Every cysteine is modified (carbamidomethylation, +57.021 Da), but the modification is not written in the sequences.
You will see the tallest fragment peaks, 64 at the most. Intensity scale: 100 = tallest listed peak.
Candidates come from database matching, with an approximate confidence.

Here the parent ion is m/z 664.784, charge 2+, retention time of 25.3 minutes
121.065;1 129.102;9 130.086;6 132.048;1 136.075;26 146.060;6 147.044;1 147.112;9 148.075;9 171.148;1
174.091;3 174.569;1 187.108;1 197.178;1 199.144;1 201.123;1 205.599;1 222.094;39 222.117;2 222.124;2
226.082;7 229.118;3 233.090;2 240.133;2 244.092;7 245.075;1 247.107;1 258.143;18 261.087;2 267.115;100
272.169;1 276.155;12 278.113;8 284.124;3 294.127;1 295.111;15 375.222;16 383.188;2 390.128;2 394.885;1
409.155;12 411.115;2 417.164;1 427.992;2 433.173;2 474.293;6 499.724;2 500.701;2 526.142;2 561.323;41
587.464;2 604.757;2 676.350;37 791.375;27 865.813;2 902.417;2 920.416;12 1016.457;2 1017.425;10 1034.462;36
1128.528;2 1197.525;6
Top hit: MYNEDDSVVEK
Probability: 0.99
Formula: C55H85N13O23S
Source protein: Probable tubulin polyglutamylase TTLL2 (TTLL2, Q9BWV7)
Position in protein: 464-474
Organism: Homo sapiens
Measured neutral mass: 1327.553 Da
Fragment ions: 147.112 y1, 276.155 y2, 375.222 y3, 474.293 y4, 561.323 y5, 676.350 y6, 791.375 y7, 920.416 y8, 1034.462 y9, 1197.525 y10, 295.111 b2, 409.155 b3, 129.102 y1-H2O, 130.086 y1-NH3, 258.143 y2-H2O, 1016.457 y9-H2O, 267.115 a2, 171.148 internal VV-CO, 187.108 internal SV, 199.144 internal VV, 201.123 internal VE-CO, 226.082 internal NE-H2O, 229.118 internal VE, 244.092 internal NE, 245.075 internal ED, 278.113 internal YN, 417.164 internal DDSV, 136.075 immonium Y

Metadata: Derived from Homo sapiens. The peptides result from digestion with trypsin. Dissociation method: HCD.